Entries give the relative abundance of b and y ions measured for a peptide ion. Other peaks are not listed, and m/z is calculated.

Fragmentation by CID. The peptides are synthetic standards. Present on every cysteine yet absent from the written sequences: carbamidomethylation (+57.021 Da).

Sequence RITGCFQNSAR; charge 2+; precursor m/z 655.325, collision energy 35
246.156  13 y2
270.192  9 b2
288.148  1 y5^2+
333.188  14 y3
361.683  5 y6^2+
368.184  21 b6^2+
371.240  18 b3
428.262  18 b4
432.213  27 b7^2+
441.698  11 y7^2+
447.231  17 y4
470.209  25 y8^2+
489.235  15 b8^2+
520.733  12 y9^2+
532.751  68 b9^2+
568.269  11 b10^2+
575.290  48 y5
577.275  40 y10^2+
588.292  47 b5
722.358  31 y6
735.361  47 b6
863.419  55 b7
882.389  15 y7
939.410  32 y8
977.462  26 b8
1040.458  71 y9
1064.494  25 b9
1135.531  84 b10
1153.542  100 y10

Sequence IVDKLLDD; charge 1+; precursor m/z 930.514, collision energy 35
328.187  3 b3
456.282  14 b4
475.240  1 y4
569.366  40 b5
603.335  8 y5
682.450  65 b6
718.362  15 y6
797.477  100 b7
817.430  4 y7

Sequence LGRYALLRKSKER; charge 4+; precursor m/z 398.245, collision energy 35
164.111  1 b3^2+
171.113  1 b2
175.119  2 y1
216.466  1 y5^3+
216.632  1 y3^2+
245.642  1 b4^2+
260.148  1 y4^2+
268.500  1 y6^3+
281.161  1 b5^2+
304.162  3 y2
306.194  1 y7^3+
315.199  1 b8^3+
324.195  5 y5^2+
327.214  1 b3
337.703  1 b6^2+
343.889  2 y8^3+
357.898  1 b9^3+
367.568  1 y9^3+
386.908  1 b10^3+
394.245  1 b7^2+
402.246  1 y6^2+
421.923  1 y10^3+
429.607  6 b11^3+
432.257  1 y3
458.788  15 y7^2+
472.621  3 b12^3+
473.956  3 y11^3+
490.277  1 b4
492.963  100 y12^3+
515.330  12 y8^2+
519.289  1 y4
536.343  5 b9^2+
550.849  2 y9^2+
561.314  3 b5
579.859  1 b10^2+
632.380  2 y10^2+
643.906  1 b11^2+
647.383  1 y5
674.398  1 b6
708.428  1 b12^2+
710.431  1 y11^2+
787.482  1 b7
943.584  1 b8

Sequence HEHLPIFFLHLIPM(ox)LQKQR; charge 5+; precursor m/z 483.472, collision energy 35
152.092  1 y2^2+
173.089  1 b4^3+
175.119  2 y1
187.115  1 y4^3+
202.587  6 b3^2+
205.440  1 b5^3+
216.140  1 y3^2+
243.134  1 b6^3+
259.130  54 b4^2+
267.109  16 b2
280.169  1 y4^2+
292.157  1 b7^3+
303.178  3 y2
306.173  1 y7^3+
307.656  13 b5^2+
336.711  1 y5^2+
341.180  1 b8^3+
364.198  16 b6^2+
378.875  8 b9^3+
381.562  2 y9^3+
404.168  77 b3
410.229  2 y6^2+
424.561  43 b10^3+
427.248  26 y10^3+
431.272  8 y3
437.732  9 b7^2+
458.755  57 y7^2+
462.256  18 b11^3+
464.943  10 y11^3+
499.950  10 b12^3+
511.266  19 b8^2+
513.966  11 y12^3+
515.297  21 y8^2+
517.252  100 b4
532.301  1 b13^3+
559.331  3 y4
567.808  11 b9^2+
571.839  34 y9^2+
581.313  3 b14^3+
600.683  62 y14^3+
614.305  2 b5
633.034  17 y15^3+
636.338  11 b10^2+
640.369  30 y10^2+
670.729  6 y16^3+
672.415  4 y5
692.880  6 b11^2+
696.911  9 y11^2+
704.392  1 b17^3+
716.415  1 y17^3+
727.389  2 b6
749.422  9 b12^2+
770.445  16 y12^2+
797.948  1 b13^2+
819.451  1 y6
843.979  56 y13^2+
874.457  1 b7
900.521  5 y14^2+
916.503  9 y7
949.048  1 y15^2+
1005.590  1 y16^2+
1021.525  1 b8
1029.587  1 y8
1134.609  1 b9
1138.641  1 y18^2+
1142.671  1 y9
1279.730  1 y10

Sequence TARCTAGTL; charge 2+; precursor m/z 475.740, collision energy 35
173.092  3 b2
233.150  11 y2
245.116  1 b4^2+
290.171  9 y3
329.193  5 b3
331.158  1 b6^2+
359.669  2 b7^2+
361.208  3 y4
389.697  1 y7^2+
410.193  100 b8^2+
425.216  1 y8^2+
462.256  1 y5
489.224  2 b4
590.271  13 b5
622.286  3 y6
661.309  41 b6
718.330  21 b7
778.388  10 y7
819.378  23 b8
849.425  1 y8

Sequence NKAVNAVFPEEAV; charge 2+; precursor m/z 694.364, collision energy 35
243.145  2 b2
314.182  1 b3
318.166  2 y3
349.203  1 b7^2+
413.251  12 b4
422.737  1 b8^2+
447.209  1 y4
471.264  1 b9^2+
527.294  5 b5
535.785  1 b10^2+
544.261  95 y5
598.331  10 b6
600.306  12 b11^2+
635.825  54 b12^2+
637.343  15 y12^2+
691.330  1 y6
697.399  2 b7
790.398  6 y7
844.468  100 b8
861.435  4 y8
941.520  2 b9
975.478  12 y9
1070.563  5 b10
1074.547  2 y10
1145.584  4 y11
1199.605  7 b11
1270.643  1 b12
1273.679  1 y12

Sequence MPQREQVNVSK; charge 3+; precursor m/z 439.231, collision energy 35
147.113  1 y1
167.110  1 y3^2+
224.132  1 y4^2+
229.101  1 b2
234.145  1 y2
257.134  1 b4^2+
273.666  1 y5^2+
321.655  1 b5^2+
333.213  1 y3
337.695  1 y6^2+
357.159  1 b3
385.684  1 b6^2+
402.217  1 y7^2+
435.219  1 b7^2+
447.256  1 y4
480.267  2 y8^2+
492.240  1 b8^2+
513.260  1 b4
541.774  1 b9^2+
544.296  7 y9^2+
546.325  1 y5
585.290  1 b10^2+
592.823  100 y10^2+
642.303  1 b5
674.383  1 y6
770.361  1 b6
803.426  1 y7
869.430  1 b7
959.527  1 y8
983.473  1 b8

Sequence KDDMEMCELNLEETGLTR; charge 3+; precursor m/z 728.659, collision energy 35
244.129  1 b2
274.164  3 y5^2+
276.167  8 y2
310.123  1 b5^2+
359.156  4 b3
389.251  12 y3
403.206  7 y7^2+
446.272  38 y4
459.748  11 y8^2+
490.197  5 b4
516.770  7 y9^2+
520.180  6 b8^2+
547.320  37 y5
573.312  9 y10^2+
576.722  13 b9^2+
619.239  17 b5
633.744  26 b10^2+
637.833  16 y11^2+
676.362  69 y6
690.286  100 b11^2+
717.848  15 y12^2+
750.280  14 b6
754.807  32 b12^2+
783.369  15 y13^2+
805.405  76 y7
819.328  35 b13^2+
869.852  46 b14^2+
898.363  26 b15^2+
910.310  8 b7
913.410  6 y15^2+
918.489  25 y8
954.905  33 b16^2+
970.924  18 y16^2+
1005.429  23 b17^2+
1028.437  34 y17^2+
1032.532  21 y9
1039.353  14 b8
1145.616  3 y10
1152.437  13 b9
1266.480  8 b10
1274.659  2 y11
1379.564  3 b11
1434.689  1 y12
1508.607  1 b12
1637.649  1 b13
1694.772  1 y14